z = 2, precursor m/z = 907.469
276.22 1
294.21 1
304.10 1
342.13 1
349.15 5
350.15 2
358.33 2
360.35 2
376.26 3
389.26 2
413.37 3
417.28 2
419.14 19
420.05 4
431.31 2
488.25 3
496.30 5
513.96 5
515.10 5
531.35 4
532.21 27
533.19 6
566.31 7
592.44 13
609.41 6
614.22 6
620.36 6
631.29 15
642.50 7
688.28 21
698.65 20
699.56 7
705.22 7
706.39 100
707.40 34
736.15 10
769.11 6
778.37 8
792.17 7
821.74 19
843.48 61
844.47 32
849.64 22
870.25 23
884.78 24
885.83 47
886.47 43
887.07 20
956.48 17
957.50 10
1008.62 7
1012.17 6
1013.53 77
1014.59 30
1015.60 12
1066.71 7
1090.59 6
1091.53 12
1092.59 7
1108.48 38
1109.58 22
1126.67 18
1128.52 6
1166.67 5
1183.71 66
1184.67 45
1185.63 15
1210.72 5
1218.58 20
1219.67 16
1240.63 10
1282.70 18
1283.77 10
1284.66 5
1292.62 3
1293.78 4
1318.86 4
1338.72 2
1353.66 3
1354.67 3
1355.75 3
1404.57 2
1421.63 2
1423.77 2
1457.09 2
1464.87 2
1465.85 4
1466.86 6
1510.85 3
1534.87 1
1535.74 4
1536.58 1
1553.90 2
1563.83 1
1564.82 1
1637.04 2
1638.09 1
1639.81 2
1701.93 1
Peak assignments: {"b2": 304.10, "y3": 349.15, "y3 isotope": 350.15, "b3": 419.14, "b3 isotope": 420.05, "y4": 496.30, "b4": 532.21, "b4 isotope": 533.19, "y11(2+)": 592.44, "y5": 609.41, "b5-NH3": 614.22, "b5": 631.29, "b6": 688.28, "y13(2+)": 698.65, "y6": 706.39, "y6 isotope": 707.40, "y15(2+)": 821.74, "y7": 843.48, "y7 isotope": 844.47, "y8": 956.48, "y8 isotope": 957.50, "y9": 1013.53, "y9 isotope": 1014.59, "b10-H2O": 1090.59, "b10-NH3": 1091.53, "b10-NH3 isotope": 1092.59, "b10": 1108.48, "y10": 1126.67, "y11-NH3": 1166.67, "y11": 1183.71, "y11 isotope": 1184.67, "y12": 1282.70, "y12 isotope": 1283.77, "b13": 1465.85, "y14": 1510.85, "b14-NH3": 1535.74, "b14-NH3 isotope": 1536.58, "b15": 1639.81}
Candidates: {"(carb)-EMDLVGLGLHPLFSSR": 0.85}
Modifications: carbamylation on the N-terminus | Theoretical neutral mass: 1812.9193 Da | Protein match: ATP-dependent RNA helicase DDX54 (DDX54, Q8TDD1) | Location: 536-551 | Neutral mass: 1812.923 Da

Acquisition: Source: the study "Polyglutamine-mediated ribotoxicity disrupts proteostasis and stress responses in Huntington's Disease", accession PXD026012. The study's record names Homo sapiens and Mus musculus. The sample: method: CID, ion trap MS/MS peak list (MaxQuant). Digestion of the proteins employed trypsin. MS2 resolution: low (0.5 m/z tolerance).